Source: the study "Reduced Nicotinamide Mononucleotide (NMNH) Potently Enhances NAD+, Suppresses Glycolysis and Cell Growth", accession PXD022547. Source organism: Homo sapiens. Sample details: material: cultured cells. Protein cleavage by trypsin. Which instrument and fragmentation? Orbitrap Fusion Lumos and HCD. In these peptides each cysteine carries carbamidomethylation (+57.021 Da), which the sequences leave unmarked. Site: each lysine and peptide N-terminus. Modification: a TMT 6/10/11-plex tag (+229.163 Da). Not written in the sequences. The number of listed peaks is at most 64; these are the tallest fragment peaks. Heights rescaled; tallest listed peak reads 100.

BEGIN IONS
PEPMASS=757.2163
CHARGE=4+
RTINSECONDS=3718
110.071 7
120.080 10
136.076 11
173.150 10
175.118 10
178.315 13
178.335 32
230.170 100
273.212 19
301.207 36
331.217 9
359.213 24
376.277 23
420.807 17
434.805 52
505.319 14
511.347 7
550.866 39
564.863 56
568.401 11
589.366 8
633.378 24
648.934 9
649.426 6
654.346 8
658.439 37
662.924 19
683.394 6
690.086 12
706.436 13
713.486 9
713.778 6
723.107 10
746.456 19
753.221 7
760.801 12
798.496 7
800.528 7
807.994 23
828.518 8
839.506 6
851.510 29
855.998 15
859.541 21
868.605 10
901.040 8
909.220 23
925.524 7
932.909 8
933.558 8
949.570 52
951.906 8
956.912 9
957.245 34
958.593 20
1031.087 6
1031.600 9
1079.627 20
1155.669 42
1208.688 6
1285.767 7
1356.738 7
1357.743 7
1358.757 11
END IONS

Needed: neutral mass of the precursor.
Computed: 3024.836 Da. Method: (m/z − 1.00728) × 4.

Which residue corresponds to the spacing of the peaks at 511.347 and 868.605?
They sit 357.258 apart, and that matches lysine (K) with a TMT 6/10/11-plex tag (residue mass 357.258).

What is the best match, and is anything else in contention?
APLKPYPVSPSDKVLIQEK
Certainty: 99%

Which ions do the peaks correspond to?
230.170 [cleaved tag], 564.863 [b6^2], 434.805 [b4^2], 949.570 [y13^2], 658.439 [y7^2], 301.207 [b1], 851.510 [y11^2], 633.378 [y3], 909.220 [y18^3], 807.994 [y10^2], 376.277 [y1], 859.541 [y5], 1079.627 [y15^2], 662.924 [b8^2], 273.212 [a1], 746.456 [y4], 855.998 [b12^2], 505.319 [y2], 706.436 [b9^2], 690.086 [b13^3], 760.801 [b15^3], 568.401 [internal PLK], 136.076 [Imm-Y], 868.605 [b4], 723.107 [b14^3], 828.518 [internal PLKPY], 901.040 [y12^2], 511.347 [b3], 649.426 [y7-H2O^2]
Another precursor seems to contribute: EPVQLETLSIR, 2+, precursor 757.44. Ions: 175.118 [y1], 589.366 [y5], 683.394 [b4], 925.524 [b6], 1155.669 [y10]